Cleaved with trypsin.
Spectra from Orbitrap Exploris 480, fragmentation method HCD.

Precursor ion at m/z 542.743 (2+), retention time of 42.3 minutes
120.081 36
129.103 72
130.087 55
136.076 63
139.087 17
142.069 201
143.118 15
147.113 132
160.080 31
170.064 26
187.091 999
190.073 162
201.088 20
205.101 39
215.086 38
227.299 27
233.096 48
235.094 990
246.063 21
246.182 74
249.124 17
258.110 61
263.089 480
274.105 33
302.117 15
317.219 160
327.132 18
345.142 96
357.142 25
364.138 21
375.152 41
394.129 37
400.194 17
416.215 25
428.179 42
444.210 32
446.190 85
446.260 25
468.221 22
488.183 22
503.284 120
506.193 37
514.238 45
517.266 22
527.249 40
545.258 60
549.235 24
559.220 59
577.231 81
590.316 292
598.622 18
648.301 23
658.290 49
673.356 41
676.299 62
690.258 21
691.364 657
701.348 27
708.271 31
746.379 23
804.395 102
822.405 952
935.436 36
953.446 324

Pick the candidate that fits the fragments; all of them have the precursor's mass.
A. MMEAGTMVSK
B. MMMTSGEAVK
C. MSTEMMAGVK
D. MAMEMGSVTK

Best fit: B
Matched b and y ions by option: 4 for A, 11 for B, 3 for C and 2 for D.

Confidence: confident
What each peak is: y1 147.113; y2 246.182; y3 317.219; y4 446.260; y5 503.284; y6 590.316; y7 691.364; y8 822.405; y9 953.446; b2 263.089; b3 394.129; y1-H2O 129.103; y1-NH3 130.087; y7-H2O 673.356; y8-H2O 804.395; y9-H2O 935.436; y9-H2O^2+ 468.221; a2 235.094; internal EA 201.088; internal MT-CO 205.101; internal MT-H2O 215.086; internal MT 233.096; internal GEA 258.110; internal SGE 274.105; internal SGEA 345.142; internal MMT 364.138; internal TSGE 375.152